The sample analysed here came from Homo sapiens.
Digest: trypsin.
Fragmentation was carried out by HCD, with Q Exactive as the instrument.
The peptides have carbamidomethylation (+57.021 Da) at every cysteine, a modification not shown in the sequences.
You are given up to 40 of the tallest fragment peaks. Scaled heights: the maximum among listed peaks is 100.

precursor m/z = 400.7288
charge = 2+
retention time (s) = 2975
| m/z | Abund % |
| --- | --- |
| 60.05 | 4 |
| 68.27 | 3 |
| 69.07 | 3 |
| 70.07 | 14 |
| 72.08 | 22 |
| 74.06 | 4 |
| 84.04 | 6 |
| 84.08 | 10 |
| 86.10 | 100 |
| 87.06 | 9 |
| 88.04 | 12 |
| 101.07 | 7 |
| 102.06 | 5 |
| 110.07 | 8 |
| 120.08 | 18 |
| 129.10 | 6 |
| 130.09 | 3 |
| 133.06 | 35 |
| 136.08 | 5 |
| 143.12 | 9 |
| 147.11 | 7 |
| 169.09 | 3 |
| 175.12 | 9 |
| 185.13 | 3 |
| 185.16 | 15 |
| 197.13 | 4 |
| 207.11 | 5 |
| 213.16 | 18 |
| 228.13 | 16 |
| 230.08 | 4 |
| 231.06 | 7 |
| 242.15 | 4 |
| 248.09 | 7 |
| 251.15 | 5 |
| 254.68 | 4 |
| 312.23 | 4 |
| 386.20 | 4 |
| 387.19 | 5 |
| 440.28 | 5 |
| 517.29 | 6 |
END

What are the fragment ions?
| m/z | ion |
|---|---|
| 133.06 | y1 |
| 248.09 | y2 |
| 213.16 | b2 |
| 312.23 | b3 |
| 440.28 | b4 |
| 230.08 | y2-H2O |
| 231.06 | y2-NH3 |
| 185.16 | a2 |
| 228.13 | internal VQ |
| 242.15 | internal QI |
| 72.08 | imm(V) |
| 84.04 | imm(Q-NH3) |
| 86.10 | imm(L/I) |
| 87.06 | imm(N) |
| 88.04 | imm(D) |
| 101.07 | imm(Q) |

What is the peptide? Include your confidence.
LVVQIDN - 0.95

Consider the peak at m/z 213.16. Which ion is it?
The peak at m/z 213.16 comes from b2, that is, the first 2 residues (LV), charge 1+.